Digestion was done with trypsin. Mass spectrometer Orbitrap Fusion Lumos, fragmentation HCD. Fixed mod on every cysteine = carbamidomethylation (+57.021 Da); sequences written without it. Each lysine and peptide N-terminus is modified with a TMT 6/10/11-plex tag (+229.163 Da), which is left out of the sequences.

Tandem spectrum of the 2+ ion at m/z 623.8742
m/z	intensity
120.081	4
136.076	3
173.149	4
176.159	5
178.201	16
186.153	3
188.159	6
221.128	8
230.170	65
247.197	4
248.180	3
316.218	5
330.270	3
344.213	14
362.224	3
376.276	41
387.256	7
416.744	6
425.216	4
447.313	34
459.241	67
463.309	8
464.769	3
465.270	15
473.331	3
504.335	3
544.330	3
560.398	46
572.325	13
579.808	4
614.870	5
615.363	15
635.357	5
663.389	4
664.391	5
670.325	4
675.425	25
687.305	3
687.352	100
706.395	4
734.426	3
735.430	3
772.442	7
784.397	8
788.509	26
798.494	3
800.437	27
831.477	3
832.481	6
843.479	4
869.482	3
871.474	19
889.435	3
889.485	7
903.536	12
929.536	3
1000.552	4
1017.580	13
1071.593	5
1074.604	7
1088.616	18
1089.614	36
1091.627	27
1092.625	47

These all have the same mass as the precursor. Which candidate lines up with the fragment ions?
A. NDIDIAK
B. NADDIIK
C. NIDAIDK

A, that is, NDIDIAK.

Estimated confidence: 90%
Alternative assignments: NDIDLAK (10%)
Interpreted peaks, taking the likeliest candidate: 376.276 is y(1), 447.313 is y(2), 560.398 is y(3), 675.425 is y(4), 788.509 is y(5), 903.536 is y(6), 344.213 is b(1), 459.241 is b(2), 572.325 is b(3), 687.352 is b(4), 800.437 is b(5), 871.474 is b(6), 670.325 is b(4)-NH3, 316.218 is a(1), 544.330 is a(3), 772.442 is a(5), 843.479 is a(6), 614.870 is precursor-H2O++, 615.363 is precursor-NH3++, 230.170 is intact tag